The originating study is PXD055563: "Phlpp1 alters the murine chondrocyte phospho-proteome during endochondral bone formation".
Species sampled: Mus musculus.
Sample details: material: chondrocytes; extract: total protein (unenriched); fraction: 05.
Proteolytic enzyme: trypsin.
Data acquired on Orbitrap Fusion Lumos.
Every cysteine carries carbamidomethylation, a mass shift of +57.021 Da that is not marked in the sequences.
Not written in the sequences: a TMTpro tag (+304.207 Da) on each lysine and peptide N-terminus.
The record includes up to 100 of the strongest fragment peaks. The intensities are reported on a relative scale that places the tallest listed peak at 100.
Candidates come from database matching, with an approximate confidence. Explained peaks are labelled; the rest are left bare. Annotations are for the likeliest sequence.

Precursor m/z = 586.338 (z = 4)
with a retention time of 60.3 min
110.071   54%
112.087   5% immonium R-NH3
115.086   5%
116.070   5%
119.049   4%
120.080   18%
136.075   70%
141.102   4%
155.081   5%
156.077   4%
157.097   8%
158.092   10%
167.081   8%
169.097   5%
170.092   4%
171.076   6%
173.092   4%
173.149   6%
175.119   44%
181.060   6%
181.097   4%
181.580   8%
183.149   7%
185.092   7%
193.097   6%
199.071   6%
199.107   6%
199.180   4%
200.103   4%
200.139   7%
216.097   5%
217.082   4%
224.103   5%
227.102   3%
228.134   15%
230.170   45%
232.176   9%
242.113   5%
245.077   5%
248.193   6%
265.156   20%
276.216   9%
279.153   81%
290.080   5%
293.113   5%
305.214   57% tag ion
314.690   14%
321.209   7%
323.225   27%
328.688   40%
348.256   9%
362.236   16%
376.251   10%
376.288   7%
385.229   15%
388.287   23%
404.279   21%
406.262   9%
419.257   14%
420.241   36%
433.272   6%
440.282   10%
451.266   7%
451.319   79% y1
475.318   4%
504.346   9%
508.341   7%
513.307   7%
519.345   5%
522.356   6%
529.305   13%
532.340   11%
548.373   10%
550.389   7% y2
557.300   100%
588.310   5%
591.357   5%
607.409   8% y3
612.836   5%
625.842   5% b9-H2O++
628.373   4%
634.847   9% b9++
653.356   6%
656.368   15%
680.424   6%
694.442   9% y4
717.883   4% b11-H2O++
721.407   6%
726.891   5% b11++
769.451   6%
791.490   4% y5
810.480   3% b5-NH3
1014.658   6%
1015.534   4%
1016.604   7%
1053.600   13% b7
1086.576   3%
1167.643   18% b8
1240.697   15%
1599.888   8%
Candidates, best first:
#1 RPPTAPENTPSVPSGVK, highly likely, 90%
Elemental formula: C91[13C]14H174N24[15N]4O31
Calculated mass: 2341.3251 Da
Bond coverage: 9 of 16
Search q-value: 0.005
From protein: Protein PRRC2A (Prrc2a, Q7TSC1)
Position in protein: 124-140